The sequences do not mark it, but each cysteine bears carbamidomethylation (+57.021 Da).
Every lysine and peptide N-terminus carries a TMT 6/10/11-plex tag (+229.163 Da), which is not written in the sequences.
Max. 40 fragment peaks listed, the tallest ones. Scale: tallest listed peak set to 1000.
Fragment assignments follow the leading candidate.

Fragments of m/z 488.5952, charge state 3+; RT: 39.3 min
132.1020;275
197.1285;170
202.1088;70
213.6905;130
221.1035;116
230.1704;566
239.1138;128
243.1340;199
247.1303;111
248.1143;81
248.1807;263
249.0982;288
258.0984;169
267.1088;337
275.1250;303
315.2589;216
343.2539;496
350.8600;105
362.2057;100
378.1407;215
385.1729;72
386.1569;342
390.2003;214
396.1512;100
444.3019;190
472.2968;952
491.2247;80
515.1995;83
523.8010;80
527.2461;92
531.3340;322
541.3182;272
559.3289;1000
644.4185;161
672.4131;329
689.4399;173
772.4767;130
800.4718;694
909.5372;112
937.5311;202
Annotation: 132.1020 y1 +L, 527.2461 y4 +HEE, 343.2539 b1 +L, 472.2968 b2 +E, 559.3289 b3 +S, 672.4131 b4 +L, 800.4718 b5 +Q, 937.5311 b6 +H, 243.1340 y2-H2O, 541.3182 b3-H2O, 315.2589 a1, 444.3019 a2, 531.3340 a3, 644.4185 a4, 772.4767 a5, 909.5372 a6, 239.1138 int HE-CO, 247.1303 int HH-CO, 249.0982 int HE-H2O, 267.1088 int HE, 275.1250 int HH, 378.1407 int HEE-H2O, 396.1512 int HEE, 230.1704 whole tag
Putative peptide: LESLQHHEEL
Conf.: 99%
PTMs: only the fixed ones; Chemical formula: C61[13C]4H103N16[15N]O21; Calculated mass: 1462.7619 Da; Error: +1.3 ppm; Cleavages seen: 7 of 9; Protein: ATP-dependent 6-phosphofructokinase, platelet type (Pfkp, Q9WUA3); Position in protein: 775-784; Organism: Mus musculus; Neutral mass: 1462.764 Da; Stretches of unproven order: H7-E9

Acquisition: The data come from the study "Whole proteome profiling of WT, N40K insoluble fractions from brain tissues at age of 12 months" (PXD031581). Organism of origin: Mus musculus. The sample: run type: fraction series; material: hippocampus; time: 12 months of age; extract: RIPA-insoluble fraction (8 M urea, 2% SDS); tmt mix: wild type and N40K transgenic; fraction: 33. The digesting enzyme was trypsin. Tandem mass spectra were obtained on Q Exactive HF by means of HCD fragmentation.